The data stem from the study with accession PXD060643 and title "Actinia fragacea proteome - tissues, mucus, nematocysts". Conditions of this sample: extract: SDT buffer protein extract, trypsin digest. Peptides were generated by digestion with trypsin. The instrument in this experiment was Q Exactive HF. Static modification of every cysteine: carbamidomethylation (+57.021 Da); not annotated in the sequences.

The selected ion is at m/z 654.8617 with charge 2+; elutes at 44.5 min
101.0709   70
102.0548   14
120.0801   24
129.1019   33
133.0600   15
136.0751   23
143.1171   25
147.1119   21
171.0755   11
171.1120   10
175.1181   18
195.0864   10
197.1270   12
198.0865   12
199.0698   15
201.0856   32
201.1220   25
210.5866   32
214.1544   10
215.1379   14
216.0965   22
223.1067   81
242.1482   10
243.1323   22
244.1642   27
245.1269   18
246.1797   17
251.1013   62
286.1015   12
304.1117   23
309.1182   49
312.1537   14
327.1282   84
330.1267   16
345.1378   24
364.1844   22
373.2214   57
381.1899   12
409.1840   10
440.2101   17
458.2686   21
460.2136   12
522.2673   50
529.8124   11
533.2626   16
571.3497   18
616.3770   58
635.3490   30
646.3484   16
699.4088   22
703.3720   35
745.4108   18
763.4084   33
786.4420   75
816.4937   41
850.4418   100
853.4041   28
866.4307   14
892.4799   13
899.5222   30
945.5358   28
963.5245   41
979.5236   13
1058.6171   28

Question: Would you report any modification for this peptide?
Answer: Nope.

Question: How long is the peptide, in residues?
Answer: 11 residues long.

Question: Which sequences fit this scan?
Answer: SYLESLPFKPK
Confidence: 99%

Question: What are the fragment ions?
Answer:
  223.1067 a2
  251.1013 b2
  616.3770 y5
  373.2214 internal PFK
  816.4937 y7
  129.1019 y1-H2O
  1058.6171 y9
  945.5358 y8
  244.1642 y2
  120.0801 Imm-F
  136.0751 Imm-Y
  364.1844 b3
  147.1119 y1
  646.3484 p-NH3 2+
  102.0548 Imm-E
  529.8124 y9 2+
Probably mixed in: ESQLSQISM[Oxidation]LR/2 at m/z 654.33, with y1 175.1181, b3 345.1378, y4 522.2673, y5 635.3490, y6 763.4084, y7 850.4418, y8 963.5245